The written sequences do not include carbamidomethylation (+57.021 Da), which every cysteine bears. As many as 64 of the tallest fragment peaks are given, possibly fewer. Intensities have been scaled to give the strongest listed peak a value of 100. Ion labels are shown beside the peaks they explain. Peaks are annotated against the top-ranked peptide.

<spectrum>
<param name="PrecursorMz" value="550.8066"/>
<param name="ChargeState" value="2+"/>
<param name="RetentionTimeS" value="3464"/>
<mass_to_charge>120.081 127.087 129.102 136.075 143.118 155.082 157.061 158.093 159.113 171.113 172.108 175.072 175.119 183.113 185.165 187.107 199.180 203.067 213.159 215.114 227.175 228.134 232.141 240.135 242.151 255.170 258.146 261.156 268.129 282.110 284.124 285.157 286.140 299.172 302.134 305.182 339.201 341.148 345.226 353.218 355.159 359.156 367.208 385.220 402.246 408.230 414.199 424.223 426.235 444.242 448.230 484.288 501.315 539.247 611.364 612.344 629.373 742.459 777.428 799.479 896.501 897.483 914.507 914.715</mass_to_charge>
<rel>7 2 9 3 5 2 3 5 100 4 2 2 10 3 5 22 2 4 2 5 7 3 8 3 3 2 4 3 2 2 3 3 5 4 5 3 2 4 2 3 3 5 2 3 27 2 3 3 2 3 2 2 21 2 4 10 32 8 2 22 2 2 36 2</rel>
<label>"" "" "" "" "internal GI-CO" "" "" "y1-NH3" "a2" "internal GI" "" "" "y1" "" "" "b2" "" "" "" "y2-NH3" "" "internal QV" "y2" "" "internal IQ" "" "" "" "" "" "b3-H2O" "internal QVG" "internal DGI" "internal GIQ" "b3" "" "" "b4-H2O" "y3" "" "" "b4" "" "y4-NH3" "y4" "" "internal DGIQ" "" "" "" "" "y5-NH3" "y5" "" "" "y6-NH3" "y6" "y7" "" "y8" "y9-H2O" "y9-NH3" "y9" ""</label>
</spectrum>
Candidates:
* SVDGIQVGIGR: 0.99
Modified residues: none
Elemental formula: C46H81N15O16
Calculated mass: 1099.5986 Da
Mass error: +0.1 ppm
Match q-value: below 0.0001
From protein: Branched-chain-amino-acid aminotransferase (ilvE, B4F1U2)
Taxon: Proteus mirabilis
Measured neutral mass: 1099.599 Da

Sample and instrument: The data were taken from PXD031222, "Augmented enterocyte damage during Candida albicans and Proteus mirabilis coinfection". Organisms in this study: Candida albicans and Proteus mirabilis HI4320. Conditions of this sample: strain: HI4320; medium: KBM cell culture medium; treatment: none (unconditioned medium); time: 5 h. The digest was prepared with trypsin. Acquisition was done on Q Exactive HF.